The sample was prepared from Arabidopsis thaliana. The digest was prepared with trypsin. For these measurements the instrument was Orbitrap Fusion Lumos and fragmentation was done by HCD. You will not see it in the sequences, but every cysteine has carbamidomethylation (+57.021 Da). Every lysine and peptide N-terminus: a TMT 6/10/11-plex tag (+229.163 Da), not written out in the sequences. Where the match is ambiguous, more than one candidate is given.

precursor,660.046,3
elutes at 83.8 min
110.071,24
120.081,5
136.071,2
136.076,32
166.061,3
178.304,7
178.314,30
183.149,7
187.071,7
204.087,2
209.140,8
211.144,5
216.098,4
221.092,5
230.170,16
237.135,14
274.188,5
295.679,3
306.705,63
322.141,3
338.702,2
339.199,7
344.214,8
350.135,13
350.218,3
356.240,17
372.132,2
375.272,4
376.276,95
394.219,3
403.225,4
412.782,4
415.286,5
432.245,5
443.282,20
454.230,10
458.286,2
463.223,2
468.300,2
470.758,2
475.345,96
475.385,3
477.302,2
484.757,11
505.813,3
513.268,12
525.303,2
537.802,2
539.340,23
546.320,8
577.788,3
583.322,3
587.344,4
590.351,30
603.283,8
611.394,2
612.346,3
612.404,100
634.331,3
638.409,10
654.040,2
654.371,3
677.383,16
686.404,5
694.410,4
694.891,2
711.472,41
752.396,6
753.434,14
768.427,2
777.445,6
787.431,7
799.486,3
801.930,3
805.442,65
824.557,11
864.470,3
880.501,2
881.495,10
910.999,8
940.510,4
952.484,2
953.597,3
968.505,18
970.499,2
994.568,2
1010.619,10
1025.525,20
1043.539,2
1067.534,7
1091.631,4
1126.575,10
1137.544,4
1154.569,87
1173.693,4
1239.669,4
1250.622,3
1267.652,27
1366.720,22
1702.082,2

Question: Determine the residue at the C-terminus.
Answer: Lysine, written K.

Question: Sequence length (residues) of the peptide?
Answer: Residue count: 13.

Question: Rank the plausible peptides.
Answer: NVFSQYGEIVHVK
Certainty: near certain

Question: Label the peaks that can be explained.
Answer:
612.404: y3
475.345: y2
376.276: y1
1154.569: b8
805.442: b5
306.705: y3^2+
711.472: y4
136.076: Imm-Y
590.351: b3
1267.652: b9
110.071: Imm-H
1366.720: b10
443.282: b2
1025.525: b7
968.505: b6
356.240: y4^2+
230.170: intact tag
677.383: b4
237.135: int. VH
350.135: int. YGE
824.557: y5
1010.619: y7
1126.575: a8
344.214: b1
209.140: int. VH-28
787.431: b5-18
187.071: int. GE
752.396: b11^2+
777.445: a5
221.092: int. YG
120.081: Imm-F
415.286: a2
940.510: a6
1137.544: b8-17
216.098: int. SQ
587.344: y8^2+
412.782: y5^2+
1173.693: y8
505.813: y7^2+
350.218: int. IVH
801.930: b12^2+
654.371: p-17^3+
953.597: y6
1250.622: b9-17
468.300: y6-18^2+
768.427: y11^2+
694.891: y10^2+
654.040: p-18^3+
477.302: y6^2+